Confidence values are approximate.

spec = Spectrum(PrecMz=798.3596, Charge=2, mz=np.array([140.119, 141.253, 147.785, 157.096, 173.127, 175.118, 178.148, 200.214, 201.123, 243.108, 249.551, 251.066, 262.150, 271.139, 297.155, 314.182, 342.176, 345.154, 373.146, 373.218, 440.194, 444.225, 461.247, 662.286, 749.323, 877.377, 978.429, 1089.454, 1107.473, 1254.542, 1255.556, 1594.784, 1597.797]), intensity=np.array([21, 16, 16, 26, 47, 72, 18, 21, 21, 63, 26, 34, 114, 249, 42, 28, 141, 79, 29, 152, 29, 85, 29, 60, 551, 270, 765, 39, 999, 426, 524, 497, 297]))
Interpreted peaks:
y9	1107.473
y8	978.429
y6	749.323
y10 iso1	1255.556
y10	1254.542
y7	877.377
b3	271.139
y3	373.218
b4	342.176
y1	175.118
int(GNA)	243.108
y5	662.286
y9-H2O	1089.454
a4	314.182
b2	157.096
Suggested sequence: VGNAFETQSC(+57.02)EPTR
Match probability: 99%
PTMs: carbamidomethylation on C10 | Theoretical neutral mass: 1594.7046 Da | Bonds covered: 10 of 13 | Source protein: Complement component C7 (C7, P10643) | Residues: 64-77 | Protein's organism: Homo sapiens | Residues whose order the peaks leave open: V1-G2, C10-E11, P12-T13

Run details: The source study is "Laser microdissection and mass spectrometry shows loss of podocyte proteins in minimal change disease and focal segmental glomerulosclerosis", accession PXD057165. The sample derives from Homo sapiens. Recorded for this sample: material: kidney glomeruli (laser-microdissected, FFPE biopsy); clinical group: membranous nephropathy. Protease: trypsin. Acquired on Q Exactive.